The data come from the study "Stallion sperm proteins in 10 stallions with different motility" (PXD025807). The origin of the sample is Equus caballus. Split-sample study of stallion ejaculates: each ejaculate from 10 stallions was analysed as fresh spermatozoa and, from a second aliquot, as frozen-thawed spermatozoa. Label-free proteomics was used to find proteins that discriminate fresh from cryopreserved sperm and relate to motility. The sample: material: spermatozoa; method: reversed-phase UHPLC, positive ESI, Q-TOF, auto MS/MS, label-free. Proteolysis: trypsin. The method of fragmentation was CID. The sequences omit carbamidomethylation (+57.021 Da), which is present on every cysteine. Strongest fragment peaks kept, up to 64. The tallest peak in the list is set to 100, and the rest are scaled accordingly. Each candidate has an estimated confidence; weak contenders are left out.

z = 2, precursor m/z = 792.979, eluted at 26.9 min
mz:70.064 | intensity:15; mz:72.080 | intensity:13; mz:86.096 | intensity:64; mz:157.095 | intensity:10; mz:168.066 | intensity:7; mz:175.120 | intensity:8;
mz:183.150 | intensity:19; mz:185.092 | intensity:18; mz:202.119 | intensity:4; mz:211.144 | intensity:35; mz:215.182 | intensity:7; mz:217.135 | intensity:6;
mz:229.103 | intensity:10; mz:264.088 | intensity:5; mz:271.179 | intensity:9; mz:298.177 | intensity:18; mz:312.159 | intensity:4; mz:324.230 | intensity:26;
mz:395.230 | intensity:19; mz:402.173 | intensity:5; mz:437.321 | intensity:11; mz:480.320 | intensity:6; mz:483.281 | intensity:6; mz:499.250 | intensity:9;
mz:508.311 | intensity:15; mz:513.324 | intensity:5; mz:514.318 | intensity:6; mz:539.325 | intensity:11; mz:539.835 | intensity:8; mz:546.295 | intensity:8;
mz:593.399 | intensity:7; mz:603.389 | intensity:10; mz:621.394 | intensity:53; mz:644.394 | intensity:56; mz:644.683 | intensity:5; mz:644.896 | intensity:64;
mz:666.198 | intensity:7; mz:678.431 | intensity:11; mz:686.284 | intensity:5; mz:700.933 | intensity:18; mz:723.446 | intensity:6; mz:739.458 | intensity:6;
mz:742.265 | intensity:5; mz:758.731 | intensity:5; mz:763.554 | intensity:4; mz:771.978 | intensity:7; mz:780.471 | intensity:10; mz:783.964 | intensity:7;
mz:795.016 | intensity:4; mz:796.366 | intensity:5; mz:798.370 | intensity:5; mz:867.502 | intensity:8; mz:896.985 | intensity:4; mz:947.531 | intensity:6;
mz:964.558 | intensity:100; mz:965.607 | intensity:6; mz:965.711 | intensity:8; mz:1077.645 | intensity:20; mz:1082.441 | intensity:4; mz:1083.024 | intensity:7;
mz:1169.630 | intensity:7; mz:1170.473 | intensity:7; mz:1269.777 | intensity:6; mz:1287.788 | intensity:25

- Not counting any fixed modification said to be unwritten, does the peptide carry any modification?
  No modifications to list.

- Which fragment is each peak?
  175.120: y1
513.324: y4
723.446: y6
780.471: y7
867.502: y8
964.558: y9
1077.645: y10
539.325: y10 2+
1287.788: y12
644.394: y12 2+
700.933: y13 2+
185.092: b2
298.177: b3
395.230: b4
508.311: b5
621.394: b6
271.179: y2-NH3
947.531: y9-NH3
1269.777: y12-H2O
603.389: b6-H2O
157.095: a2
480.320: a5
593.399: a6
783.964: p-H2O 2+
183.150: internal-PL-CO
211.144: internal-PL
324.230: internal-LPI
70.064: P immonium
86.096: L/I immonium
644.896: y12 2+ 13C

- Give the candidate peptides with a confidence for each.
  SPLPILPSGPLPQIR [very high]